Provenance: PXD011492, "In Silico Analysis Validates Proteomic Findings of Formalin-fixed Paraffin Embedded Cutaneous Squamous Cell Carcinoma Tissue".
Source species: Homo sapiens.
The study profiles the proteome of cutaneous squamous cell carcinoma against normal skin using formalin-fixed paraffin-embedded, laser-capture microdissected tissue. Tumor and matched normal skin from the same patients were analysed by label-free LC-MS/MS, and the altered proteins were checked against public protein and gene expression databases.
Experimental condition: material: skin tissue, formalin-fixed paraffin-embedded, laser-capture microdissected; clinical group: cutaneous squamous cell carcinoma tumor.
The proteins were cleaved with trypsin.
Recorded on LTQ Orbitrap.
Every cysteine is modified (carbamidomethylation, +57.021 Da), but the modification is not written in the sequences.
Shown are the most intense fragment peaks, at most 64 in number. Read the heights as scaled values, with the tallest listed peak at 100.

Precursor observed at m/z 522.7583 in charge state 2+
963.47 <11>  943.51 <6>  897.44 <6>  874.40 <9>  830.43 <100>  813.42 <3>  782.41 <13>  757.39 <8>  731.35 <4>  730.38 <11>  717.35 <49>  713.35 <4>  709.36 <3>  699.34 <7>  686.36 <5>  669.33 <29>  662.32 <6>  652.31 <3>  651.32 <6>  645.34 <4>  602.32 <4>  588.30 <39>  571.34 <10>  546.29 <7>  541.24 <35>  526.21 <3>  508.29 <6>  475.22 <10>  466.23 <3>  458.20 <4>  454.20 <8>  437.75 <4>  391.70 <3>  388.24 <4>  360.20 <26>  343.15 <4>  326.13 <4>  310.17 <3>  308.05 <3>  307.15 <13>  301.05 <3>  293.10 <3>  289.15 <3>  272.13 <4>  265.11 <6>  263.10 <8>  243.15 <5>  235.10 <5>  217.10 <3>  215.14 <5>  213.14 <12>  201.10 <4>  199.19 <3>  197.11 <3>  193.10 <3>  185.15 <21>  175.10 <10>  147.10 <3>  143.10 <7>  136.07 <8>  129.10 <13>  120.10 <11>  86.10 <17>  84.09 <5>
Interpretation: FDIKSFCK, almost certain
Modifications: only the fixed ones
Elemental formula: C48H73N11O13S
Backbone bonds with an ion: 6 of 7
Species: Homo sapiens
Neutral mass: 1043.502 Da
Labelled peaks:
129.10: y_1-H2O
235.10: a_2
263.10: b_2
307.15: y_2
454.20: y_3
541.24: y_4
651.32: y_5-H2O
652.31: y_5-NH3
669.33: y_5
782.41: y_6
897.44: y_7